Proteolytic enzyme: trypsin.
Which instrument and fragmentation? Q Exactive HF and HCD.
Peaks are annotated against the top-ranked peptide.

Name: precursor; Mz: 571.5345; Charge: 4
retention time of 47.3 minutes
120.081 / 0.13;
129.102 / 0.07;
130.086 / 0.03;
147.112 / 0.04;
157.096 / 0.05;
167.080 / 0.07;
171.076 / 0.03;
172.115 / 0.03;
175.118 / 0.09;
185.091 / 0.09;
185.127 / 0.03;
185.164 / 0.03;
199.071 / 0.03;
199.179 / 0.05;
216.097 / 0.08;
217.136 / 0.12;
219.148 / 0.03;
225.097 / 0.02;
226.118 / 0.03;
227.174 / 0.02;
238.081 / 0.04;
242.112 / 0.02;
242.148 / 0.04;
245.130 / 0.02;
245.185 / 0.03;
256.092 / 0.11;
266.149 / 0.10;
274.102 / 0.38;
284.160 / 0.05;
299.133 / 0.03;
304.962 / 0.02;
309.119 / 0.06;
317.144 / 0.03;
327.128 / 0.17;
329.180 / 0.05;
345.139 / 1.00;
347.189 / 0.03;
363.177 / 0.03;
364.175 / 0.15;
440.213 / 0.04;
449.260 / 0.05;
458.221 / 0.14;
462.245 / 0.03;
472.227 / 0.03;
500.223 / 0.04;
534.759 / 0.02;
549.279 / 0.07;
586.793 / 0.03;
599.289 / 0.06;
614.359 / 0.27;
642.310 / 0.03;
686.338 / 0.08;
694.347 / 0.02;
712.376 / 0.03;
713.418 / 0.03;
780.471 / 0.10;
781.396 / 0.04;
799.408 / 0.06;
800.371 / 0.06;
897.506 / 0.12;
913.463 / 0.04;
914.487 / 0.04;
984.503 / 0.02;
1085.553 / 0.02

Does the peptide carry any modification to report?
Negative.

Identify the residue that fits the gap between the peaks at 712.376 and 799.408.
The match is serine (S): gap 87.032, residue mass 87.032.

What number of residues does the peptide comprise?
22 residues.

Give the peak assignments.
ion	m/z
y1	175.118
y3	363.177
y4	462.245
y5	549.279
y6	686.338
y7	800.371
y8	913.463
y9	984.503
y10	1085.553
y11^2	586.793
y13^2	694.347
b5	500.223
b6	599.289
b7	712.376
b8	799.408
y10-NH3^2	534.759
y12-NH3^2	642.310
b8-H2O	781.396
a5	472.227
imm F	120.081

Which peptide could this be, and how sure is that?
AGFSHVISPSQSTALNHSVGMR (confidence 99%)

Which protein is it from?
DNA-dependent protein kinase catalytic subunit (Prkdc, P97313), residues 1459 to 1480.

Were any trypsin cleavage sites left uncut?
No missed sites.

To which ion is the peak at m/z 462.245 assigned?
m/z 462.245, ion y4, the last 4 residues (VGMR), charge 1+.

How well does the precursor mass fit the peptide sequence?
A theoretical m/z of 571.5379 puts the error at -6.0 ppm.